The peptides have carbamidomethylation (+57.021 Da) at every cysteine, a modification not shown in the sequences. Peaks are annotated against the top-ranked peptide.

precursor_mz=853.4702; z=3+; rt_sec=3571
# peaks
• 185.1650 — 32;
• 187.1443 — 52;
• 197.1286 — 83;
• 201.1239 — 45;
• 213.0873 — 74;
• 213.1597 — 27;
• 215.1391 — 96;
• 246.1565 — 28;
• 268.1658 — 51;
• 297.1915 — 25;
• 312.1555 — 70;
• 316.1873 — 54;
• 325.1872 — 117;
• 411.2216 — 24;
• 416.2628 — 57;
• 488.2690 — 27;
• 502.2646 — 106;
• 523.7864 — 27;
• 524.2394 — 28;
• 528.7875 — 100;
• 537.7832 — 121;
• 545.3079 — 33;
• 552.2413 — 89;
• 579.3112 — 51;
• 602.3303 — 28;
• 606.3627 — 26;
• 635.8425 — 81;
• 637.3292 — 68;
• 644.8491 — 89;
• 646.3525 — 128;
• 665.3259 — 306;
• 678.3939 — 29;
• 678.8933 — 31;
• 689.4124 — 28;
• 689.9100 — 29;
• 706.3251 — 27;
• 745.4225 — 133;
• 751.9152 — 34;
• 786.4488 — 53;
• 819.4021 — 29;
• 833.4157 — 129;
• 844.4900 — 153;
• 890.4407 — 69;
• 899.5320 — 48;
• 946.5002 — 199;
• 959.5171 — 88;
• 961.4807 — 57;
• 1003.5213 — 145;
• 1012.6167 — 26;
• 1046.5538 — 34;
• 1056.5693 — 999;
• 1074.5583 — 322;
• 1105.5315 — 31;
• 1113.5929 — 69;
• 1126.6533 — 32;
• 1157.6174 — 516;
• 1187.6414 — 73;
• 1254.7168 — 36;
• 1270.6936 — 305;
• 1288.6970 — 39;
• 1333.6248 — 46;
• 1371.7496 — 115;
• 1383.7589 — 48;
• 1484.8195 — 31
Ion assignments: 1056.5693 -> y10, 1157.6174 -> y11, 1074.5583 -> b11, 665.3259 -> b6, 1270.6936 -> y12, 946.5002 -> b9, 844.4900 -> y8, 1003.5213 -> b10, 745.4225 -> y7, 833.4157 -> b8, 646.3525 -> y6, 537.7832 -> b11^2, 1371.7496 -> y13, 502.2646 -> b10^2, 528.7875 -> y10^2, 215.1391 -> internal LT, 552.2413 -> b5, 644.8491 -> b13^2, 959.5171 -> y9, 197.1286 -> internal LT-18, 213.0873 -> internal PD, 1187.6414 -> b12, 312.1555 -> internal PDV, 637.3292 -> a6, 416.2628 -> y4, 316.1873 -> internal TIT, 187.1443 -> internal LT-28, 579.3112 -> y11^2, 1383.7589 -> b14-18, 201.1239 -> a2, 1288.6970 -> b13, 751.9152 -> b15^2, 545.3079 -> y5, 246.1565 -> y2, 411.2216 -> internal PDVV
Candidate sequences:
1. DLADHLPAIGALTITPDVVTEAVAR - 90%
Modified residues: none
Molecular formula: C113H188N30O37
Mass error: +5.3 ppm
Species: Frankia alni
Precursor neutral mass: 2557.389 Da

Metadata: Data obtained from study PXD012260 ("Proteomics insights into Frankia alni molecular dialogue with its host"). The sample material stems from Frankia alni ACN14a. The sample: strain: ACN14a. The peptides result from digestion with trypsin. Data acquired on Q Exactive.